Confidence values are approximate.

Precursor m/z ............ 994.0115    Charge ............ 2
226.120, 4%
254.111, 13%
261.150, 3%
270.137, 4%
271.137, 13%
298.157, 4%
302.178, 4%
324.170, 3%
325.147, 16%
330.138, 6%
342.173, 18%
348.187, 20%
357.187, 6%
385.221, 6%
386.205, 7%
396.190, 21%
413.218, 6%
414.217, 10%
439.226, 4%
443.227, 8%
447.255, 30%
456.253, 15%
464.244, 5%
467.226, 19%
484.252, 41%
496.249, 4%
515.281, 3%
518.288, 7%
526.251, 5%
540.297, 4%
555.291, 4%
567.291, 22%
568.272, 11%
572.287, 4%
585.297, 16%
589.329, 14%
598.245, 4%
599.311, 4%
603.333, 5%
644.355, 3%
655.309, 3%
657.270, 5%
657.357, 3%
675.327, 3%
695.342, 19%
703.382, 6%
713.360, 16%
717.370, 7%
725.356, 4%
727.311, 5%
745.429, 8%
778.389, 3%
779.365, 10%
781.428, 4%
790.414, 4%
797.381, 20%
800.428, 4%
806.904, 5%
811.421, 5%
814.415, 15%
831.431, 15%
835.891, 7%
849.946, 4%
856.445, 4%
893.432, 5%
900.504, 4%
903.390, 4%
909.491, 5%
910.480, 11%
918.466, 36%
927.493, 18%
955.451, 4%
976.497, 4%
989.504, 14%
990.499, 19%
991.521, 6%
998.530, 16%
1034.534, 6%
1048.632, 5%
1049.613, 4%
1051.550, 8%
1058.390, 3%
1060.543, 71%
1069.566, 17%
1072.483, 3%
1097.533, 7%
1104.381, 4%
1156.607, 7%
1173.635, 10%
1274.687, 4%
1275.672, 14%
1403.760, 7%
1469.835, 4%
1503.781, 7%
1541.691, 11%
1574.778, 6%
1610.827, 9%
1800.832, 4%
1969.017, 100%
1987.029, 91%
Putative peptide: QAAAAATQTIAASQNAAVSNK (0.99)
Molecular formula: C81H139N27O31 | Mass error: -2.3 ppm | Intensity explained: 61% | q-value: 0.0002 | Source protein: Talin-2 (TLN2, Q9Y4G6) | Position in protein: 926-946 | Species: Homo sapiens
Ion assignments: 1987.029 parent, 1060.543 y11, 484.252 b6, 918.466 y9, 447.255 y4, 567.291 b7-H2O, 396.190 b5-NH3, 348.187 y3, 797.381 b9-NH3, 467.226 b6-NH3, 695.342 b8-H2O, 342.173 b4, 927.493 b10, 1069.566 b12, 585.297 b7, 713.360 b8, 325.147 b4-NH3, 998.530 b11, 814.415 b9, 831.431 y8, 989.504 y10, 589.329 y6, 254.111 b3-NH3, 271.137 b3, 910.480 b10-NH3, 568.272 b7-NH3, 1173.635 y12, 1051.550 b12-H2O, 518.288 y5, 1503.781 y15, 1156.607 b13, 413.218 b5, 385.221 a5, 703.382 y7, 909.491 b10-H2O, 1274.687 y13, 849.946 y18-H2O++, 324.170 b4-H2O

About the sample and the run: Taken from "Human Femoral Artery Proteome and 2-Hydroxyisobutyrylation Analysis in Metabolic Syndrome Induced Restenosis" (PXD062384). Sample origin: Homo sapiens. Protease for the digest: trypsin. Measured on timsTOF Pro. Processing: isotope clusters collapsed and converted to charge 1; other peaks left as measured.